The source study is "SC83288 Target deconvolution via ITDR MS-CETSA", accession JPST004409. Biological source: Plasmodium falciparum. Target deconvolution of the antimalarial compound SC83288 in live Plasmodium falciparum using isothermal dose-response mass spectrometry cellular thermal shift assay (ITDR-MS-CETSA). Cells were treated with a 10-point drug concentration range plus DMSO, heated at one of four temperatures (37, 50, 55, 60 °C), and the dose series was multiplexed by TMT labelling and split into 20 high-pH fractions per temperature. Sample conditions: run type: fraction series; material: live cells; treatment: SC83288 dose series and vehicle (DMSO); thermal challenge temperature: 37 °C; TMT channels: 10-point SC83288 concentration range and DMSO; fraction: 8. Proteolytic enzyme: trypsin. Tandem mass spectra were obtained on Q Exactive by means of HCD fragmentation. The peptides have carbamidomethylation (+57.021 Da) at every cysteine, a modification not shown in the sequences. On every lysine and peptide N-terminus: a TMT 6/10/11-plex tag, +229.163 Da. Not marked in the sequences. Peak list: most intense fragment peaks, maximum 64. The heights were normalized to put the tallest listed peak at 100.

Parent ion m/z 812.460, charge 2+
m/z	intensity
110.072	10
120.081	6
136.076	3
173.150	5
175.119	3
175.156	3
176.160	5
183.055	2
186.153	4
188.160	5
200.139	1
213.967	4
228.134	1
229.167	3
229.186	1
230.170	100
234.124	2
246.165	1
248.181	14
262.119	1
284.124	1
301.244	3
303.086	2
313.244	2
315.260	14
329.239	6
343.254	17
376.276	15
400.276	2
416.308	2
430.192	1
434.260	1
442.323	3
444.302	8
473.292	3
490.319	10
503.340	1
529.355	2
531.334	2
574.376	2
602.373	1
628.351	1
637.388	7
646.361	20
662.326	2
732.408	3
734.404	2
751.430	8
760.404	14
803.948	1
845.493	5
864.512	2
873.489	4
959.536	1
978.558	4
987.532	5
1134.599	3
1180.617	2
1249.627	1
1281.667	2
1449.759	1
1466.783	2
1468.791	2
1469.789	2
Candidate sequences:
- LTSDNINFNK 99%
PTMs: only the fixed ones
Chemical formula: C66[13C]8H120N16[15N]2O22
Theoretical neutral mass: 1622.9034 Da
Share of listed intensity explained: 73%
Cleavages seen: 9 of 9
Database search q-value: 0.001
Protein match: AARP1 protein (aarp1, Q94648)
Species: Plasmodium falciparum
Precursor neutral mass: 1622.905 Da
Order not shown by the fragments: none
Identified fragments: 230.170 -> intact tag | 646.361 -> b4 | 343.254 -> b1 | 376.276 -> y1 | 760.404 -> b5 | 315.260 -> a1 | 490.319 -> y2 | 751.430 -> y4 | 444.302 -> b2 | 637.388 -> y3 | 120.081 -> F immonium | 987.532 -> b7 | 845.493 -> a6 | 873.489 -> b6 | 978.558 -> y6 | 732.408 -> a5 | 473.292 -> y2-NH3 | 1134.599 -> b8 | 1281.667 -> y9 | 864.512 -> y5 | 416.308 -> a2 | 734.404 -> y4-NH3 | 531.334 -> b3 | 1180.617 -> y8 | 234.124 -> internal-NF-CO | 503.340 -> a3 | 228.134 -> internal-NI | 628.351 -> b4-H2O | 200.139 -> internal-NI-CO | 262.119 -> internal-NF | 803.948 -> parent-NH3++ | 430.192 -> internal-SDNI | 959.536 -> a7